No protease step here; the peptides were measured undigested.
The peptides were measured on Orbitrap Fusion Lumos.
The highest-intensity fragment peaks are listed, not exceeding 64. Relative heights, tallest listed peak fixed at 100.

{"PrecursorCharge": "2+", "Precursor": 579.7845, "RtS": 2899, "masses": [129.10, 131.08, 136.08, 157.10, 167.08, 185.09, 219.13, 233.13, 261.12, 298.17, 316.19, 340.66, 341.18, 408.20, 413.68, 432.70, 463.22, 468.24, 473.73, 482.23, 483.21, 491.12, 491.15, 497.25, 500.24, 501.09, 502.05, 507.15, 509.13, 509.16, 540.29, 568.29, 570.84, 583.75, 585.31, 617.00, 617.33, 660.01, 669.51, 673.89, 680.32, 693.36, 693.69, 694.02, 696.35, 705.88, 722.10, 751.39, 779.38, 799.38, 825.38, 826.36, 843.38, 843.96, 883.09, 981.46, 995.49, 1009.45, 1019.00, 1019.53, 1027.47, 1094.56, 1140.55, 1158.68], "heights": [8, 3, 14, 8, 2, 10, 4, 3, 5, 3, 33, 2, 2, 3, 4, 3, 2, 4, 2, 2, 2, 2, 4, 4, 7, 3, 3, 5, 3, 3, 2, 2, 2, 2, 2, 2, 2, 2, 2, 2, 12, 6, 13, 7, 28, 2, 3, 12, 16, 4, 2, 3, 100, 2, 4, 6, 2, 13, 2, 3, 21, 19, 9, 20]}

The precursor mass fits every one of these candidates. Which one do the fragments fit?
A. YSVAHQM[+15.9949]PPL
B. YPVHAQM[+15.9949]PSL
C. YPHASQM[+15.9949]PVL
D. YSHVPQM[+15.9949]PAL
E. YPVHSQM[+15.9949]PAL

Option B: YPVHAQM[+15.9949]PSL. Matched b and y ions per candidate: 2 for A, 11 for B, 3 for C, 2 for D and 5 for E.

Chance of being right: 99%
Assignments: {"immonium Y": 136.08, "int PS-28": 157.10, "int PS-18": 167.08, "int PS": 185.09, "y2": 219.13, "a2": 233.13, "b2": 261.12, "y3-18": 298.17, "y3": 316.19, "b7-17^2": 413.68, "y4": 463.22, "b4": 497.25, "a5": 540.29, "b5": 568.29, "int PVHAQM[+15.9949]": 680.32, "b6": 696.35, "b7-64": 779.38, "y7": 799.38, "b7-18": 825.38, "b7-17": 826.36, "b7": 843.38, "y9": 995.49, "b9-18": 1009.45, "b9": 1027.47}